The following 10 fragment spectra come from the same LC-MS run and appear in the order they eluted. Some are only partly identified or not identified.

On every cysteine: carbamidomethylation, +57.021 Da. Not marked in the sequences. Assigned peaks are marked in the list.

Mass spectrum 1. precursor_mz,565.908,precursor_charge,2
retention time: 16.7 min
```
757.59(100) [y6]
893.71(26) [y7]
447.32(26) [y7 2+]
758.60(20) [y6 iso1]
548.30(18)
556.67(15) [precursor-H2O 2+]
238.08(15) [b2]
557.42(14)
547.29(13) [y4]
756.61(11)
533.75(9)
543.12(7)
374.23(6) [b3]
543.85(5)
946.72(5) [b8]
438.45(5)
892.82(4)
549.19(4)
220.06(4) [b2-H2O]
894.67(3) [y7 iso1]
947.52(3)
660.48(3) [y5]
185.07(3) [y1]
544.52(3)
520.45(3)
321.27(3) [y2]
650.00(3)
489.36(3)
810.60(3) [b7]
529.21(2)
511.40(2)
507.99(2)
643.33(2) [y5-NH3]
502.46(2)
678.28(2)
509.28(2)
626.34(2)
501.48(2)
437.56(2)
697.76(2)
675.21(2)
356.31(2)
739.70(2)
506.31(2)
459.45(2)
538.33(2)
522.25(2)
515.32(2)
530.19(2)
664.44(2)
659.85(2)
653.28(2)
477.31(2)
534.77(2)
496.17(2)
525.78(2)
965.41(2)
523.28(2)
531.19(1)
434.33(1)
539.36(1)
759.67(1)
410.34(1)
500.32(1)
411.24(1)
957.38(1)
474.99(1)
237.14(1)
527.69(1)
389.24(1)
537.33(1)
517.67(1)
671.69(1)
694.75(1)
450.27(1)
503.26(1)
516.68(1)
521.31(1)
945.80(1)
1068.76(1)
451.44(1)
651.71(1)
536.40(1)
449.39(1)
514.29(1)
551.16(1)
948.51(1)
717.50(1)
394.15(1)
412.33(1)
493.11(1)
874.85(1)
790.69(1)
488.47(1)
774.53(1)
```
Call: TK[Label:13C(6)15N(2)]K[Label:13C(6)15N(2)]PILLK[Label:13C(6)15N(2)]R[Label:13C(6)15N(4)]
Match probability: 99%
Alternatives: none
Modified residues: a heavy SILAC label on K2, a heavy SILAC label on K3, a heavy SILAC label on K8 and a heavy SILAC label on R9 | Cleavages seen: 6 of 8 | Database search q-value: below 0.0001 | Order not shown by the fragments: T1-K2

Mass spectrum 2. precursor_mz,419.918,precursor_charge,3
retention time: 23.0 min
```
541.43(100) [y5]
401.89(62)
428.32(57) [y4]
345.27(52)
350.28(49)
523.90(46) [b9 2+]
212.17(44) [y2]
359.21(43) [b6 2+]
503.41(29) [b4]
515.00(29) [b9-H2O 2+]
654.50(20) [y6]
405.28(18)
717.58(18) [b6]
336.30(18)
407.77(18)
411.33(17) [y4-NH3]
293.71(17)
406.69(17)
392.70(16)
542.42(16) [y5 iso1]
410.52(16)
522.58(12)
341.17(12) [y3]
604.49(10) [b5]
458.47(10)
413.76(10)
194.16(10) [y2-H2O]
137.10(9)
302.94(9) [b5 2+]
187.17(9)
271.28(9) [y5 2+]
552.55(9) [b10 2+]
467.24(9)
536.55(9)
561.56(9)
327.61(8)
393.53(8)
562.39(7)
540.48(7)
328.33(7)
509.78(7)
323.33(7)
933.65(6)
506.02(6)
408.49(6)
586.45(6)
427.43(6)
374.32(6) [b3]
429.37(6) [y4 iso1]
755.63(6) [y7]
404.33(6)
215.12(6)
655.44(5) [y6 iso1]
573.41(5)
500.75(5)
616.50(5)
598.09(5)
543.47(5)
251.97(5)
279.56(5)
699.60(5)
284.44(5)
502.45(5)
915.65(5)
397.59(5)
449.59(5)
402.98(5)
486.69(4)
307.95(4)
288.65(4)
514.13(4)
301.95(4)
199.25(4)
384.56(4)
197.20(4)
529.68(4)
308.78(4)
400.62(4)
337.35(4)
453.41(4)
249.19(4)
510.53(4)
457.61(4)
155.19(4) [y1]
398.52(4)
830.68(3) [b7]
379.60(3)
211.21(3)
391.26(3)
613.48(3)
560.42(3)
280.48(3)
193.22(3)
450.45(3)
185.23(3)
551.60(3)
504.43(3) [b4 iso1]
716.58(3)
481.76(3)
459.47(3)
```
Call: R[Label:13C(6)15N(4)]K[Label:13C(6)15N(2)]AETLISEGK[Label:13C(6)15N(2)]
Match probability: 99%
Alternatives: none
Modified residues: a heavy SILAC label on R1, a heavy SILAC label on K2 and a heavy SILAC label on K11 | Cleavages seen: 8 of 10 | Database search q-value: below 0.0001 | Order not shown by the fragments: R1-A3

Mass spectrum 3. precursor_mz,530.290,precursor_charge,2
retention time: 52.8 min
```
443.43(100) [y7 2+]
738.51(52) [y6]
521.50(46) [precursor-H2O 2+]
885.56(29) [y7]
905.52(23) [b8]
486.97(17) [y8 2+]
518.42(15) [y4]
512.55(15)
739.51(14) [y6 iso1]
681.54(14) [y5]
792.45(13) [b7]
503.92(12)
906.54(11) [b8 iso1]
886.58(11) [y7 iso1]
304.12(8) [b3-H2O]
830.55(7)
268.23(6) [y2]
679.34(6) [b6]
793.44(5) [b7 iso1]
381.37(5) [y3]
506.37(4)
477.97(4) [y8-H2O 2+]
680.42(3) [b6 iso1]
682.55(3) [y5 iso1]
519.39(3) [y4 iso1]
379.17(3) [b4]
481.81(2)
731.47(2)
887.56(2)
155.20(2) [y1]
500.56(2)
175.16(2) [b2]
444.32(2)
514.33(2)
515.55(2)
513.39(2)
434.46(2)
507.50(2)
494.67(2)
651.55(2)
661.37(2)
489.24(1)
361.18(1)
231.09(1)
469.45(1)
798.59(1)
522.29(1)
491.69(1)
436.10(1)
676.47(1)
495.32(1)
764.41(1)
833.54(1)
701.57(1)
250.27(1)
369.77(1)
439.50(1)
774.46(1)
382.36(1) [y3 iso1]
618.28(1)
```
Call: SSFGYHIIK[Label:13C(6)15N(2)]
Match probability: 99%
Alternatives: none
Modified residues: a heavy SILAC label on K9 | Cleavages seen: 8 of 8 | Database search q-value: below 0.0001 | Order not shown by the fragments: none

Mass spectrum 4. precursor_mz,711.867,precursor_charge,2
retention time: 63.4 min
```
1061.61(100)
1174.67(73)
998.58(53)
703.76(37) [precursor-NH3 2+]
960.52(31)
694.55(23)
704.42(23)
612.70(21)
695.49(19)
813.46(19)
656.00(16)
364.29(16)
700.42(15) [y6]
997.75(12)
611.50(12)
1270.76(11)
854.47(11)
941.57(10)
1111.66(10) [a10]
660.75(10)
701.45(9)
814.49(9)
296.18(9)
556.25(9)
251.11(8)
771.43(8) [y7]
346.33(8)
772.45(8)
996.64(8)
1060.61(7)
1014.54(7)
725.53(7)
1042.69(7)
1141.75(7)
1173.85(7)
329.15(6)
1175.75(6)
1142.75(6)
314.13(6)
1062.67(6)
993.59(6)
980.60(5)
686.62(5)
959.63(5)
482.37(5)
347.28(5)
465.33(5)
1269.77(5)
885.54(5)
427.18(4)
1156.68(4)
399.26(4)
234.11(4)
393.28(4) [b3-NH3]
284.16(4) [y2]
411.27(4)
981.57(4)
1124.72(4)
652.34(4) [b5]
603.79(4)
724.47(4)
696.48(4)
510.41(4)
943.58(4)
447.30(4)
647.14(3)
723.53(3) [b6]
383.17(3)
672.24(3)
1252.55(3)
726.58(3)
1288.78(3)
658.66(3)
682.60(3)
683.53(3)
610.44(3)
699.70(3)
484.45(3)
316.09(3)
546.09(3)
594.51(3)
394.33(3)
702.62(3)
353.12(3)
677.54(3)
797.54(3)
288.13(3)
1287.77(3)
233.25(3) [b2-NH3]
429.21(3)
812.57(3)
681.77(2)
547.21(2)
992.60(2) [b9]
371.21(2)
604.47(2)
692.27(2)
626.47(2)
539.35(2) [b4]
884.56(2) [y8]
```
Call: K[Label:13C(6)15N(2)]LCEIAPGDFEK[Label:13C(6)15N(2)]
Match probability: 20%
Alternatives: K[Label:13C(6)15N(2)]LCELAPGDFEK[Label:13C(6)15N(2)] (confidence 15%)
I/L variants: identical fragment masses.

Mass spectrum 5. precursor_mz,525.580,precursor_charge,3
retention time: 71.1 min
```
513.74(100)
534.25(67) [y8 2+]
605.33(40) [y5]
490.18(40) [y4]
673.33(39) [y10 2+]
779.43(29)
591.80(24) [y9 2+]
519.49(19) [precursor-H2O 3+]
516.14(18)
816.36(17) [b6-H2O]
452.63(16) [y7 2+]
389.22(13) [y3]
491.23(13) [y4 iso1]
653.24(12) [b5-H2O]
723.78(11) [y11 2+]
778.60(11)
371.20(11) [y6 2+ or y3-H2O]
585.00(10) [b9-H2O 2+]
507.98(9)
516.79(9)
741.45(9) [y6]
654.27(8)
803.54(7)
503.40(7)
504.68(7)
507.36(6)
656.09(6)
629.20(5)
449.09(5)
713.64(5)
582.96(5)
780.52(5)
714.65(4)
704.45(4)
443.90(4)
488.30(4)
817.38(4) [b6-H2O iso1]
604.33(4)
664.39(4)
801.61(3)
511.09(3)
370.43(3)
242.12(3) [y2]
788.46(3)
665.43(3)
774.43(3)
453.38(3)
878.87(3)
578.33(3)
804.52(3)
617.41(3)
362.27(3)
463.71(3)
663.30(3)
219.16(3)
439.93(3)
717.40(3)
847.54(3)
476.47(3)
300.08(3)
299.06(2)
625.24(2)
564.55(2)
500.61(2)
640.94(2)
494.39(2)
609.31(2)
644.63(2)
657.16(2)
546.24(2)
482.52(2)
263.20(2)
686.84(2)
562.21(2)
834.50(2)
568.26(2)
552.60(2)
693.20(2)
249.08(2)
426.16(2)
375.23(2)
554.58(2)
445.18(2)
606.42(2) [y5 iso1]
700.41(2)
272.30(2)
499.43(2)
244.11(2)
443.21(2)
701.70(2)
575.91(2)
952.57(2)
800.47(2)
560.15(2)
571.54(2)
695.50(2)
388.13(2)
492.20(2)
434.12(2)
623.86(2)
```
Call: QTYDYYK[Label:13C(6)15N(2)]DTFGR[Label:13C(6)15N(4)]
Match probability: 99%
Alternatives: none
Modified residues: a heavy SILAC label on K7 and a heavy SILAC label on R12 | Cleavages seen: 10 of 11 | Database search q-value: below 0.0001 | Order not shown by the fragments: G11-R12

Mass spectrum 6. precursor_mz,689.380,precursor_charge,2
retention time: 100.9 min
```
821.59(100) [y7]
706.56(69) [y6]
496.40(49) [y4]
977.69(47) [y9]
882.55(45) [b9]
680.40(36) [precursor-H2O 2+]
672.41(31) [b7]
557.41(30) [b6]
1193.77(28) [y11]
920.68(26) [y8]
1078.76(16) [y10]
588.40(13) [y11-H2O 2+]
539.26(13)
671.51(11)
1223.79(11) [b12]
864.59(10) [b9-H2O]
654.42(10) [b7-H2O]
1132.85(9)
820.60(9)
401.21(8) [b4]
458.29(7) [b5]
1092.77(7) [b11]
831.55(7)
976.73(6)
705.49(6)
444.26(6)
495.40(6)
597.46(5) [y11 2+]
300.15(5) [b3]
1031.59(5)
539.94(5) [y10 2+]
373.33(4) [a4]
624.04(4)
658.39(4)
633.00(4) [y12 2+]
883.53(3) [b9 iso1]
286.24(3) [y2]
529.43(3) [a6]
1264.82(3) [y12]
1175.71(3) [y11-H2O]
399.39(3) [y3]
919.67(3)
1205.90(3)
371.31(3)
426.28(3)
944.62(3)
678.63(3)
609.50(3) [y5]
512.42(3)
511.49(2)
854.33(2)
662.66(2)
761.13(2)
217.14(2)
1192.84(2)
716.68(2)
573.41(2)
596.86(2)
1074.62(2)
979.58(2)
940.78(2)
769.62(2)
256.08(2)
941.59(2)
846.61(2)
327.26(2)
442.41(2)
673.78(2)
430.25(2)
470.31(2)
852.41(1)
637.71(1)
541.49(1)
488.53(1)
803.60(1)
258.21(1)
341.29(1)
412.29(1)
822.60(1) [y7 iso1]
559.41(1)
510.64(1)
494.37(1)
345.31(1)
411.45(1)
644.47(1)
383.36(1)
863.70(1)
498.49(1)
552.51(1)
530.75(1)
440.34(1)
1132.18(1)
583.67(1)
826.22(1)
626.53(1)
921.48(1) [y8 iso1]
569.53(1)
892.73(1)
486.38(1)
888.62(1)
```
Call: IADTGVDPLPLMK[Label:13C(6)15N(2)]
Match probability: 99%
Alternatives: none
Modified residues: a heavy SILAC label on K13 | Cleavages seen: 12 of 12 | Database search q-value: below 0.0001 | Order not shown by the fragments: none

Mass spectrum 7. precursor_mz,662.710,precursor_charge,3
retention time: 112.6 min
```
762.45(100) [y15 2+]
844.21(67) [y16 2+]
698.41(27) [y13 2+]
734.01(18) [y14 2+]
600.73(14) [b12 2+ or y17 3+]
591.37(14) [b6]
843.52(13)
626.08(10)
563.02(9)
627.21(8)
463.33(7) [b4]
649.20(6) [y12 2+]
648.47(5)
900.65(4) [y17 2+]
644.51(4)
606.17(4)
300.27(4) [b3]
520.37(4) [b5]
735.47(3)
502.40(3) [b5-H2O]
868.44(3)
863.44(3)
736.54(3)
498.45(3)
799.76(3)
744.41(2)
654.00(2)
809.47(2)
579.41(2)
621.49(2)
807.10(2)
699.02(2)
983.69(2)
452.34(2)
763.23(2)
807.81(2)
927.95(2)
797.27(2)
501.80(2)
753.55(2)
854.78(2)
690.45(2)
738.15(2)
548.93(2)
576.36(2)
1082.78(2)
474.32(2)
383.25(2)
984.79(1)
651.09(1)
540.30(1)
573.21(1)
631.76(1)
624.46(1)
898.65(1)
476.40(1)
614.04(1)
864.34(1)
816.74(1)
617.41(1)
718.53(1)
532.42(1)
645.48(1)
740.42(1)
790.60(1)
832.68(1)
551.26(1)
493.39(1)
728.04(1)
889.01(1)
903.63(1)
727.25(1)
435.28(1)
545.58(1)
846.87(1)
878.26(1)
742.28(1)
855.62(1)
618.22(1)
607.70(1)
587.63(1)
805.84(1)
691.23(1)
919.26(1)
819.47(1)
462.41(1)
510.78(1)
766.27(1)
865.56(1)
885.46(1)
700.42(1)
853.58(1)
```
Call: DALYGAVDPNAIR[Label:13C(6)15N(4)]PLVVGK[Label:13C(6)15N(2)]
Match probability: 90%
Alternatives: none
Modified residues: a heavy SILAC label on R13 and a heavy SILAC label on K19 | Cleavages seen: 6 of 18 | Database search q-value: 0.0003 | Order not shown by the fragments: D1-A2, D8-K19

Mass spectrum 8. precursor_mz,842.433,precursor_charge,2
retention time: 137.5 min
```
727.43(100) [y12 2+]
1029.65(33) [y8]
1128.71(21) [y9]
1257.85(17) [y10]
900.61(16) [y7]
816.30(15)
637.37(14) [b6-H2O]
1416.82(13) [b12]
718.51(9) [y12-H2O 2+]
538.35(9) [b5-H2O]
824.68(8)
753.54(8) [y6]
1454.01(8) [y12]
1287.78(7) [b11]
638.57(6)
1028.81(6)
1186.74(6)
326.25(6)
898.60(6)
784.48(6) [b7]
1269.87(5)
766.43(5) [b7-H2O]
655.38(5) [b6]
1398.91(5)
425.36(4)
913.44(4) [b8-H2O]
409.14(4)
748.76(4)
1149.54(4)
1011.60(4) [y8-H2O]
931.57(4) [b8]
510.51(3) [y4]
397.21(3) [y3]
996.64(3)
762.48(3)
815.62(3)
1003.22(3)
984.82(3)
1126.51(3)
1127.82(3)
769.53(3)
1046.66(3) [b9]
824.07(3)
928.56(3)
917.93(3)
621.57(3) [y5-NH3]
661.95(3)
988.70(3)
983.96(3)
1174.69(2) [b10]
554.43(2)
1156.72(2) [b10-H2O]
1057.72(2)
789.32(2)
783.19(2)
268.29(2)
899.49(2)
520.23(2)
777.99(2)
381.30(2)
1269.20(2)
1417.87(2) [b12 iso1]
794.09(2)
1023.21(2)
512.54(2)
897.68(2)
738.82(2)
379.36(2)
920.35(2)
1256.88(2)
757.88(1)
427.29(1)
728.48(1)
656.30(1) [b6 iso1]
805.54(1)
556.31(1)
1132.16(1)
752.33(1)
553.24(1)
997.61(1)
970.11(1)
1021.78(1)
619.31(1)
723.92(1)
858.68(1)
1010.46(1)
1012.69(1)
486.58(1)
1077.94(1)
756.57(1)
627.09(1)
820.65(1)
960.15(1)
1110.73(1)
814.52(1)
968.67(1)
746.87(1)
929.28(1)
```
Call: ETPVEVEFDQIEK[Label:13C(6)15N(2)]L
Match probability: 99%
Alternatives: none
Modified residues: a heavy SILAC label on K13 | Cleavages seen: 10 of 13 | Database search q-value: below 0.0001 | Order not shown by the fragments: E1-T2, P3-V4, K13-L14

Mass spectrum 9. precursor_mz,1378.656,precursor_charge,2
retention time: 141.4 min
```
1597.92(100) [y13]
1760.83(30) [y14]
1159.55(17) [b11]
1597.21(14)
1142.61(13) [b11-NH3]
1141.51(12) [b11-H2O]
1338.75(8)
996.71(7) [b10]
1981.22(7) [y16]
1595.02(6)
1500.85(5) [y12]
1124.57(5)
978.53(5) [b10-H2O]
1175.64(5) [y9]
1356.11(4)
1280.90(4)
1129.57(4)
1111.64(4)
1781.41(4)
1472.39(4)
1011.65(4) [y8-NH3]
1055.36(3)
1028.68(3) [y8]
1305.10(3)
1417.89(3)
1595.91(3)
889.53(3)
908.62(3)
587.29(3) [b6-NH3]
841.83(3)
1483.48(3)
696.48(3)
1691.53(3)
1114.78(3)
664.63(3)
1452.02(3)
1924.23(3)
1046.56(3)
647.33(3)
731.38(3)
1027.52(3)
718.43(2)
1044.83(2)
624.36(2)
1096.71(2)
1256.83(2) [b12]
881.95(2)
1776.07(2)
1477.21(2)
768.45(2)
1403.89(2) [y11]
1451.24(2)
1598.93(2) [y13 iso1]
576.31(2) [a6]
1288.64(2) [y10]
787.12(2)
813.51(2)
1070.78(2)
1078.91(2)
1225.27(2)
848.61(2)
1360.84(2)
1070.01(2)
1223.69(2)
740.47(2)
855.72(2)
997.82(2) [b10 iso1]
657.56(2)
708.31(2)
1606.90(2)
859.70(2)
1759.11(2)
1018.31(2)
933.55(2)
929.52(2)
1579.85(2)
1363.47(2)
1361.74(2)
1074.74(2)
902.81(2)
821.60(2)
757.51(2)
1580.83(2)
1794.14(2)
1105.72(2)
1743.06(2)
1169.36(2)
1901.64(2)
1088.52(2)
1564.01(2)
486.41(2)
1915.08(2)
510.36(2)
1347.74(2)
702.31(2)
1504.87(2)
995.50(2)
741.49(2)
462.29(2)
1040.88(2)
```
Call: ALFNASATGYYPPDLFMSYTEVYK[Label:13C(6)15N(2)]
Match probability: 90%
Alternatives: none
Modified residues: a heavy SILAC label on K24 | Cleavages seen: 8 of 23 | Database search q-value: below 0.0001 | Order not shown by the fragments: A1-T8, G9-Y10, M17-K24

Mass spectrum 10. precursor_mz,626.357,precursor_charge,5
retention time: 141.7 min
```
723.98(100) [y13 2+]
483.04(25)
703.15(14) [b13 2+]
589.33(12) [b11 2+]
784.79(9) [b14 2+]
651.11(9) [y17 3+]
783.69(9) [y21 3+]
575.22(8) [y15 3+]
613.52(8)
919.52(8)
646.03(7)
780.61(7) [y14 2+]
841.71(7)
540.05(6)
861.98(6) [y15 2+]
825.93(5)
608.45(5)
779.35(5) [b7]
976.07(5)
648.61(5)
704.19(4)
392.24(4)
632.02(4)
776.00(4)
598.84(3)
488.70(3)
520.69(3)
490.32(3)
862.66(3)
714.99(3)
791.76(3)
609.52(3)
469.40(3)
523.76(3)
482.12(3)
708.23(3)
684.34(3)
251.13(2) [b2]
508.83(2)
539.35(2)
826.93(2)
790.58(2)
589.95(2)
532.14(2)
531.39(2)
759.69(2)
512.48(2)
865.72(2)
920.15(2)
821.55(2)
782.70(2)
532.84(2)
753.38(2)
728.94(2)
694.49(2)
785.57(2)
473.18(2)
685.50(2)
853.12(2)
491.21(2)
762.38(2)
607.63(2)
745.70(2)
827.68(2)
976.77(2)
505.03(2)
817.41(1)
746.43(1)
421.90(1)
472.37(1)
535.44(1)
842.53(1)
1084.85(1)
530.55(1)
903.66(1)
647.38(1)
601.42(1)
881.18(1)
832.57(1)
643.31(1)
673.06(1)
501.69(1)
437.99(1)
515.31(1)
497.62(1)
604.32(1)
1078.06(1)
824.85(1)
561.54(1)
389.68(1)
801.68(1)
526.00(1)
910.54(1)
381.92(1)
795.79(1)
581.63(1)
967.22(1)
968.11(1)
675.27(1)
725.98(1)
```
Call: NK[Label:13C(6)15N(2)]GVQLMLDAVIDYLPSPLDVK[Label:13C(6)15N(2)]PIIGHR[Label:13C(6)15N(4)]
Match probability: 99%
Alternatives: none
Modified residues: a heavy SILAC label on K2, a heavy SILAC label on K22 and a heavy SILAC label on R28 | Cleavages seen: 6 of 27 | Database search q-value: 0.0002 | Order not shown by the fragments: N1-K2, G3-M7, L8-V11, I12-D13, P16-R28

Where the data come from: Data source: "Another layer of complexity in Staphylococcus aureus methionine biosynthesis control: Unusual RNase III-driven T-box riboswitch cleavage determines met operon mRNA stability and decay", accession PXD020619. The sample analysed here came from Staphylococcus aureus subsp. aureus str. Newman. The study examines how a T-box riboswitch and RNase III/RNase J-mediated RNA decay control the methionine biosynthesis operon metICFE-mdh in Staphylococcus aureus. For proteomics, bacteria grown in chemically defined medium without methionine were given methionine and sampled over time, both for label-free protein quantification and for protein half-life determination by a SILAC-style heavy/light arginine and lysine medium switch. The proteins were cleaved with trypsin. For these spectra the fragmentation method was CID. Expect fragment mass errors of up to 0.5 m/z.